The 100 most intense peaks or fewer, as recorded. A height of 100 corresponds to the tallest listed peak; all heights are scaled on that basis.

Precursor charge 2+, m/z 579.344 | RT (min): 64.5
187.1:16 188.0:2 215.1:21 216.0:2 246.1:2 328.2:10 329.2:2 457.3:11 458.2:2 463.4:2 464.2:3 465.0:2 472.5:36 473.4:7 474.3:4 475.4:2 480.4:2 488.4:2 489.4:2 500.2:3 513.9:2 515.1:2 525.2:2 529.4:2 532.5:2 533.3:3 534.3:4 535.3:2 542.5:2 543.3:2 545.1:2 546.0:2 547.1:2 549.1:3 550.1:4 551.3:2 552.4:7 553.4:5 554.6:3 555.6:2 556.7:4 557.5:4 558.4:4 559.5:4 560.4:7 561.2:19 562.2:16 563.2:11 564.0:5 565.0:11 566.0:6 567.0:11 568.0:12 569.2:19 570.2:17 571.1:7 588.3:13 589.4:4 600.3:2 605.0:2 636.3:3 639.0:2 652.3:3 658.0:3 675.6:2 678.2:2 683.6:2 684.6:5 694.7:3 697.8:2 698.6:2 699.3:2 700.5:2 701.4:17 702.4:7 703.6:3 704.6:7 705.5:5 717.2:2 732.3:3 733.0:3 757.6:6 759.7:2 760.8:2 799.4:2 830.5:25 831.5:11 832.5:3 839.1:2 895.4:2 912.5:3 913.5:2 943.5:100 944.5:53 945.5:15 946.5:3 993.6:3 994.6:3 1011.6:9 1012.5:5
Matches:
- TILELNDLVK	0.99
Modified residues: none | Calculated mass: 1156.6703 Da | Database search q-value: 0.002 | Protein match: Large ribosomal subunit protein bL12 (rplL, Q8E4M7) | Position in protein: 16-25 | Organism: Streptococcus agalactiae | Neutral mass: 1156.673 Da
Assignments: y2+ = 246.1 | y4+ = 474.3 | y5+ = 588.3 | y6+ = 701.4 | y7+ = 830.5 | y8+ = 943.5 | y8++ = 472.5 | b2+ = 215.1 | b3+ = 328.2 | b4+ = 457.3 | b7+ = 799.4 | b8+ = 912.5 | b9+ = 1011.6 | b5-H2O+ = 552.4 | b9-H2O+ = 993.6 | a2+ = 187.1 | b4+ M+1 = 458.2 | y4+ M+1 = 475.4 | y5+ M+1 = 589.4 | y6+ M+1 = 702.4 | y7+ M+1 = 831.5 | y8+ M+1 = 944.5 | b9+ M+1 = 1012.5

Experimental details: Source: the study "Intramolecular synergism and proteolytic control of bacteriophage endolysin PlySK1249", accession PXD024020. The study's record names Streptococcus agalactiae FSL S3-026 and Streptococcus dysgalactiae subsp. equisimilis SK1249. The study examines how the multidomain architecture of the Streptococcus dysgalactiae phage endolysin PlySK1249 (amidase, LysM binding and CHAP endopeptidase domains) contributes to lysis and how host cell wall proteases cleave it. LC-MS/MS was used for three purposes: peptidoglycan digests from the full enzyme and truncated constructs, gel bands of proteolysed endolysin, and size-exclusion fractions of a cell wall protein extract, to identify the proteases. Protease used: trypsin. Low-resolution MS/MS; allow 0.5 m/z on fragment masses.